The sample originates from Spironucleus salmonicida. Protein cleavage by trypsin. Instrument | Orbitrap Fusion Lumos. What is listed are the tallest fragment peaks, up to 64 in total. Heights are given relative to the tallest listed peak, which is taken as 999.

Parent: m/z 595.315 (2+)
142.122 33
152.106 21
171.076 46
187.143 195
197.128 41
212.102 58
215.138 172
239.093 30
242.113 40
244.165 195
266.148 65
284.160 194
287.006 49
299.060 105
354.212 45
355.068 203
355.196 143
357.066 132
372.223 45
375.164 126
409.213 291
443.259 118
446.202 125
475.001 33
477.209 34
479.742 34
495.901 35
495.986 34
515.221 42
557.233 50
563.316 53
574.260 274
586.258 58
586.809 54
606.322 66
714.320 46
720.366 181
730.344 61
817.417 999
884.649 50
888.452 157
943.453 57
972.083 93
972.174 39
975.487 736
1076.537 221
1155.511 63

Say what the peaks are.
817.42 is y7, 975.49 is y9, 409.21 is y7^2, 574.26 is internal PNYAQ, 1076.54 is y10, 187.14 is a2, 244.17 is y2, 284.16 is b3-H2O, 720.37 is y6, 215.14 is b2, 888.45 is y8, 355.20 is b4-H2O, 375.16 is internal PNY, 446.20 is internal APNY, 443.26 is y4, 606.32 is y5, 730.34 is b7-NH3, 212.10 is internal PN, 372.22 is y3, 354.21 is y3-H2O, 197.13 is b2-H2O, 477.21 is internal NYAQ

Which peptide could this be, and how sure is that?
ITSAPNYAQPK
Confidence: 0.99

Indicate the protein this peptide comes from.
Uncharacterized protein (SS50377_15421, V6LV97), residues 905 to 915.